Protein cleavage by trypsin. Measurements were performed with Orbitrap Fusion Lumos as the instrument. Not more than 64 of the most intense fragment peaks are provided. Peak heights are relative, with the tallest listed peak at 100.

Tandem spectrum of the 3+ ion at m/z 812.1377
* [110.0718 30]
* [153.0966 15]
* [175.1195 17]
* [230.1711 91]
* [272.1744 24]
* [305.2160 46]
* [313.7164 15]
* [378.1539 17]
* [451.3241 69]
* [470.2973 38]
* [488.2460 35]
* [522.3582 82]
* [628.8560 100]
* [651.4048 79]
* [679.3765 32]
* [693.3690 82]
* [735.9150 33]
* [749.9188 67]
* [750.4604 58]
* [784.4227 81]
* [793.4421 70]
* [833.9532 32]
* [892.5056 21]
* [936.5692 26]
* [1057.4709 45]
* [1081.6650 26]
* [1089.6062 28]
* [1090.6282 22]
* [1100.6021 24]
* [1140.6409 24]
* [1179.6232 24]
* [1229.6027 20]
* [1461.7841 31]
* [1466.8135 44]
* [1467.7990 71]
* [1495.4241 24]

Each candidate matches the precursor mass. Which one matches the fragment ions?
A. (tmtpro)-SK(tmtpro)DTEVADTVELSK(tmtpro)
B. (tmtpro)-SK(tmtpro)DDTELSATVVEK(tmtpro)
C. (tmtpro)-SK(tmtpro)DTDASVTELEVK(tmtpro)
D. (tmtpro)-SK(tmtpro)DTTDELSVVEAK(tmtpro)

The answer is D.

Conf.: 99%
Fragment assignments:
628.8560 b6^2
693.3690 b7^2
522.3582 y2
784.4227 b9-18^2
651.4048 y3
793.4421 b9^2
451.3241 y1
749.9188 b8^2
750.4604 y4
305.2160 intact tag
470.2973 b3^2
833.9532 b10-18^2
936.5692 y6
892.5056 b11^2